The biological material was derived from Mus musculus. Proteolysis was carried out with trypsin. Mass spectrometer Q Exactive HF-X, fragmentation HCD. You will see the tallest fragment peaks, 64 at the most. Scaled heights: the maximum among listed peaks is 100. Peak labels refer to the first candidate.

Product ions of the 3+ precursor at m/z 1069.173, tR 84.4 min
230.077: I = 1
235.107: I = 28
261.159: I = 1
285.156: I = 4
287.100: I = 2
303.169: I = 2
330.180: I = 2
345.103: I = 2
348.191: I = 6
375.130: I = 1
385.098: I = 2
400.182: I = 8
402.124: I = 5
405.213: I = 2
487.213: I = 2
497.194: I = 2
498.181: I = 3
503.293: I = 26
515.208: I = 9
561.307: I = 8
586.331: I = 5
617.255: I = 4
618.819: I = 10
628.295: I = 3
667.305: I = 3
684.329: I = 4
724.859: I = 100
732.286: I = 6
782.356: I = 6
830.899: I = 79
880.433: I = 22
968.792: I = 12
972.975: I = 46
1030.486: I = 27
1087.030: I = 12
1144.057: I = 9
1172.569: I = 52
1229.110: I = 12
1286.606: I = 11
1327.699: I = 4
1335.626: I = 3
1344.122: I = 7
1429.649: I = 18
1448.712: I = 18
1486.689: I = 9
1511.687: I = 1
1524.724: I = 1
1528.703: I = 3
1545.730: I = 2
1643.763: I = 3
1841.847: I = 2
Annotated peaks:
503.293  y5
561.307  y10^2
618.819  y11^2 +D
1448.712  y13 +PD
724.859  y13^2
830.899  y15^2 +PD
880.433  y16^2 +V
972.975  y18^2 +GQ
1030.486  y19^2 +D
1087.030  y20^2 +L
1144.057  y21^2 +N
1172.569  y22^2 +G
1229.110  y23^2 +I
1286.606  y24^2 +D
1344.122  y25^2 +D
235.107  b2 +SF
348.191  b3 +L
405.213  b4 +G
1545.730  b15
1643.763  y15-NH3
1335.626  y25-NH3^2
330.180  b3-H2O
617.255  b6-NH3
732.286  b7-NH3
1528.703  b15-NH3
230.077  internal-ND
261.159  internal-FL
285.156  internal-LGN
287.100  internal-GND
345.103  internal-NDD
400.182  internal-LGND
402.124  internal-GNDD
Peptide candidates:
1. SFLGNDDIGNLDGQVPDPDDLARYDTGAVR (confidence 99%)
Modifications: none
Elemental formula: C136H209N39O51
Bonds covered: 17 of 29
From protein: E3 SUMO-protein ligase RanBP2 (Ranbp2, Q9ERU9)
Location: 399-428
Observed mass: 3204.497 Da